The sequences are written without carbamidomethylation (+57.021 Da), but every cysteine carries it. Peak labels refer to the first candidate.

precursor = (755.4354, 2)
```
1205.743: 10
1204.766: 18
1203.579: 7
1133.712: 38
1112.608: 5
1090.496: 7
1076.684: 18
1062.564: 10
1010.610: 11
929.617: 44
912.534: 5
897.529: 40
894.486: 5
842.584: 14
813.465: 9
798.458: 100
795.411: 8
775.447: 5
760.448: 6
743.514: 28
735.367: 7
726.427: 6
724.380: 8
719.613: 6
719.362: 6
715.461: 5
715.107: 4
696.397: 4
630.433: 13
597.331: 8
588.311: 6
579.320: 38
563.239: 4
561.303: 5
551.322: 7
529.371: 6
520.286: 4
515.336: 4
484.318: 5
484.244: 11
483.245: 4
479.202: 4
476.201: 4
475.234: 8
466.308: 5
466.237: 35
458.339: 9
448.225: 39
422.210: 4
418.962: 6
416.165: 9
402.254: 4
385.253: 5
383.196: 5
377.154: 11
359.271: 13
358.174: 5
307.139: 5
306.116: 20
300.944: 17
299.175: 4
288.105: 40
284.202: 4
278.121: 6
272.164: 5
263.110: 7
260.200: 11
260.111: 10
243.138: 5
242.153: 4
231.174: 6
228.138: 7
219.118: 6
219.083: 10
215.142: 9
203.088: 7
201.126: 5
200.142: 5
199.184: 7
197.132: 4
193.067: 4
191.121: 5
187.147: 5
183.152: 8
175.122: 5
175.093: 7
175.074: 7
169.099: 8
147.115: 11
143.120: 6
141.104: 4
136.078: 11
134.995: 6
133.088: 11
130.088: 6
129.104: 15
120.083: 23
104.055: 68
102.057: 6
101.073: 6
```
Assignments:
147.12  y1
260.20  y2
359.27  y3
458.34  y4
630.43  y6
743.51  y7
842.58  y8
929.62  y9
1076.68  y10
1133.71  y11
175.07  b2
306.12  b3
377.15  b4
129.10  y1-H2O
130.09  y1-NH3
288.11  b3-H2O
416.17  b5-H2O
563.24  b6-H2O
278.12  a3
260.11  int(MAG)
272.16  int(TAV)
385.25  int(VLTA)
104.06  immonium M
120.08  immonium F
First choice: SSMAGFSVLTAVVLK [0.99]
Molecular formula: C68H116N16O20S
Theoretical neutral mass: 1508.8273 Da
Precursor mass error: +19.2 ppm
Bond coverage: 12 of 14
Species: Brochothrix thermosphacta
Residues whose order the peaks leave open: T10-A11

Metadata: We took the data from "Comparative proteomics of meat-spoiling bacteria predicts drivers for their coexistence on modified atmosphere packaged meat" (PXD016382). Proteins were digested with trypsin. Data were collected with HCD fragmentation on Q Exactive HF-X.